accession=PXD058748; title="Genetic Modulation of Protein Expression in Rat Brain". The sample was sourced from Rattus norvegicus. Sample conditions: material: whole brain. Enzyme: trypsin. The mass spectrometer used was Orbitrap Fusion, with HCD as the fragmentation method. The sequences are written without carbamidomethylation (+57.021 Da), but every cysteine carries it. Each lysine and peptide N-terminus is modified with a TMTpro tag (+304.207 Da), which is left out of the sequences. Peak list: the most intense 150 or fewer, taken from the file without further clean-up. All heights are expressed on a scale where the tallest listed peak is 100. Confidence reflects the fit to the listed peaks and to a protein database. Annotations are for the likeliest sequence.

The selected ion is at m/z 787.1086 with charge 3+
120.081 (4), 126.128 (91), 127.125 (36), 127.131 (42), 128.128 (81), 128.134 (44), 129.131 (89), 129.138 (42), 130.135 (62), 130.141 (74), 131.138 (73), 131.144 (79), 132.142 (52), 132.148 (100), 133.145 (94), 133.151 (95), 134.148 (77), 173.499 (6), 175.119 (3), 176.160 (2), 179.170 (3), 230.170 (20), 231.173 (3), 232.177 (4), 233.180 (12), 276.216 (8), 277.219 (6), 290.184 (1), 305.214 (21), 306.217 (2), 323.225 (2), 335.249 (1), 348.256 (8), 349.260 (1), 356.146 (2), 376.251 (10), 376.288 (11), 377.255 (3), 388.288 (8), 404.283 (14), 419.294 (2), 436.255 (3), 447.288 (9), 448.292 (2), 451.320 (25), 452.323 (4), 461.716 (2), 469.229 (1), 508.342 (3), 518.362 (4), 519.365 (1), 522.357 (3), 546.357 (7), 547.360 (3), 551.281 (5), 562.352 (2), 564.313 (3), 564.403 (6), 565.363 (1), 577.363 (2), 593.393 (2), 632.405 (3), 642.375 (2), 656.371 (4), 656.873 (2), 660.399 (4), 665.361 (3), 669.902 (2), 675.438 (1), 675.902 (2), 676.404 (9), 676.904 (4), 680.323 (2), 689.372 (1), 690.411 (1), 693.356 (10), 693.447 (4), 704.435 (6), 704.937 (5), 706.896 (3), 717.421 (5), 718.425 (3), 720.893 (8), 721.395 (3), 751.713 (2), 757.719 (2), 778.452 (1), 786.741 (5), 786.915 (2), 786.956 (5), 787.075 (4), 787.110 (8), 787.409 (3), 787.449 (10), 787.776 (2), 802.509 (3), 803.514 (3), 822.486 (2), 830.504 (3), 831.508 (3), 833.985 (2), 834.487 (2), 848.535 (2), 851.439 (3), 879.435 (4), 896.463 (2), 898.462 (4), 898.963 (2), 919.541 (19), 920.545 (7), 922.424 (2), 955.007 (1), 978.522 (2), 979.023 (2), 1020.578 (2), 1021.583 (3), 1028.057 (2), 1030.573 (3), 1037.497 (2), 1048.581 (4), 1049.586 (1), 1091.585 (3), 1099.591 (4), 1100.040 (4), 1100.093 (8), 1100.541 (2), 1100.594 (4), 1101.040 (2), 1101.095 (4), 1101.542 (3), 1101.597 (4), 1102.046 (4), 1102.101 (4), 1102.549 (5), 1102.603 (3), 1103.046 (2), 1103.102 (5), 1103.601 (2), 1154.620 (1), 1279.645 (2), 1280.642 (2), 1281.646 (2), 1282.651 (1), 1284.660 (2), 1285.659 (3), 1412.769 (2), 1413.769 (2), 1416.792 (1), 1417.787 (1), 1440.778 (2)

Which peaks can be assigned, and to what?
y1 +K 451.320; y2 +L 564.403; y3 +E 693.447; y4 +E 822.486; y5 +P 919.541; y6 +E 1048.581; y8++ +WK 833.985; y10++ +CE 978.522; b1 +V 404.283; b2 +C 564.313; b3 +E 693.356; b4 +W 879.435; b5++ +K 656.371; b6 +E 1440.778; b6++ 720.893; b9++ +PEE 898.462; b10++ +L 955.007; y3-H2O 675.438; y6-H2O 1030.573; a1 376.288; a3 665.361; a4 851.439; prec+++ 787.110; EPE internal 356.146; PEEL internal 469.229; cleaved tag 305.214; reporter ion 126.128; reporter ion 127.125; reporter ion 127.131; reporter ion 128.128; reporter ion 128.134; reporter ion 129.131; reporter ion 129.138; reporter ion 130.135; reporter ion 130.141; reporter ion 131.138; reporter ion 131.144; reporter ion 132.142; reporter ion 132.148; reporter ion 133.145; reporter ion 133.151; reporter ion 134.148; cleaved tag isotope 306.217; y1 isotope 452.323; b5++ isotope 656.873; b6++ isotope 721.395; prec+++ isotope 787.449; y8++ isotope 834.487; b9++ isotope 898.963; y5 isotope 920.545; y10++ isotope 979.023; y6 isotope 1049.586

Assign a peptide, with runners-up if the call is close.
VCEWKEPEELK [99%]

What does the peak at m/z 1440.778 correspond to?
The ion at m/z 1440.778 is b6, corresponding to the first 6 residues (VCEWKE), charge 1+.

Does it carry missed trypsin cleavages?
Missed cleavage count: 1; located after K5.